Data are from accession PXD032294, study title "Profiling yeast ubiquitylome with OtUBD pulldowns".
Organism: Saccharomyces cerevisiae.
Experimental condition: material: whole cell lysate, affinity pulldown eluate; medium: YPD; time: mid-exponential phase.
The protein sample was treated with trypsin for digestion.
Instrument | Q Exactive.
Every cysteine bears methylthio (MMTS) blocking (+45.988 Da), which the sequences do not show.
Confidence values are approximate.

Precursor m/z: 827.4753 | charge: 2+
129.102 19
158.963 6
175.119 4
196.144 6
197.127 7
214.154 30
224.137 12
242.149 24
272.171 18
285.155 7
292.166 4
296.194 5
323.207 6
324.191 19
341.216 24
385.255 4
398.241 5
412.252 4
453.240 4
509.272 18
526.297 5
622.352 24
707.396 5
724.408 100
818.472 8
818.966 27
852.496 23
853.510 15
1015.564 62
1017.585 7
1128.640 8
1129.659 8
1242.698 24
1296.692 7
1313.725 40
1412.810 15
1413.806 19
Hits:
* QLVANIYKPNQIPR - 99%
Formula: C75H124N22O20; Calculated monoisotopic mass: 1652.9362 Da; Error: -0.1 ppm; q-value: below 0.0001; Protein match: Arrestin-related trafficking adapter 6 (ALY1, P36117); Taxon: Saccharomyces cerevisiae; Residues whose order the peaks leave open: Q1-L2, P9-Q11
Assigned peaks: [(175.119, "y1"), (272.171, "y2"), (385.255, "y3"), (724.408, "y6"), (852.496, "y7"), (1015.564, "y8"), (1128.640, "y9"), (1242.698, "y10"), (1313.725, "y11"), (1412.810, "y12"), (242.149, "b2"), (341.216, "b3"), (412.252, "b4"), (526.297, "b5"), (1296.692, "y11-NH3"), (224.137, "b2-H2O"), (323.207, "b3-H2O"), (324.191, "b3-NH3"), (509.272, "b5-NH3"), (622.352, "b6-NH3"), (214.154, "a2"), (818.472, "prec-H2O^2+"), (818.966, "prec-NH3^2+"), (285.155, "internal-VAN"), (292.166, "internal-YK"), (398.241, "internal-LVAN"), (453.240, "internal-PNQI"), (1413.806, "y12 iso1")]